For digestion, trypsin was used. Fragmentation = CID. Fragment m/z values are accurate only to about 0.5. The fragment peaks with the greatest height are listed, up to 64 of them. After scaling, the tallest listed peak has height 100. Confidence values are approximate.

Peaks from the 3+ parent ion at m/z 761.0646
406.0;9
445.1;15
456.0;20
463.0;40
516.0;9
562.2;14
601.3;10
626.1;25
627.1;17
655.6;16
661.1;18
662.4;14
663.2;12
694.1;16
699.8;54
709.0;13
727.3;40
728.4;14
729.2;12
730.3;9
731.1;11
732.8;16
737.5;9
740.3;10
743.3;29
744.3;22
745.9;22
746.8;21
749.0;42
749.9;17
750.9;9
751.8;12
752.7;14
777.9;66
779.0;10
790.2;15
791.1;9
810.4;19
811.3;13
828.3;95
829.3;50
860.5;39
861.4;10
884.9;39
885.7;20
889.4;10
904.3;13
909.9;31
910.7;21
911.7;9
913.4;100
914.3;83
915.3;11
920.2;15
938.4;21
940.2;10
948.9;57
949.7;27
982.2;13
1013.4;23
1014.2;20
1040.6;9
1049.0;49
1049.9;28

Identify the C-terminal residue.
The residue is arginine (R).

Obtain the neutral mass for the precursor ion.
2280.172 Da, i.e. (m/z − 1.00728) × 3.

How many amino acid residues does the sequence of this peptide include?
It has 23 residues.

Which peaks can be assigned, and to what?
406.0 = y4, 445.1 = y5-H2O or y9++, 456.0 = b5, 463.0 = y5, 562.2 = y6, 626.1 = b7, 661.1 = y7, 699.8 = y21+++, 727.3 = b8 or y14++, 737.5 = b15-H2O++ or y22+++, 777.9 = y15++, 790.2 = y8, 791.1 = y8 M+1, 828.3 = b9 or y16++, 860.5 = b17++, 884.9 = y17++, 889.4 = y9, 909.9 = b18++, 913.4 = y18++, 938.4 = b19++, 948.9 = y19++, 982.2 = b20++, 1013.4 = y20++, 1049.0 = y21++

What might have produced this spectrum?
ALAEAGLTTENIHAVEVVGSGSR
ID confidence: very high
Close rivals: none

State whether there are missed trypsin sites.
No.

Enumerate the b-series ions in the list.
b5, b7, b17, b18, b19 and b20.

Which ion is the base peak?
Assignment for m/z 913.4: y18++, i.e. the last 18 residues (GLTTENIHAVEVVGSGSR), charge 2+.

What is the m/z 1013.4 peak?
m/z: 1013.4 | Ion: y20++ | Description: the last 20 residues (EAGLTTENIHAVEVVGSGSR), charge 2+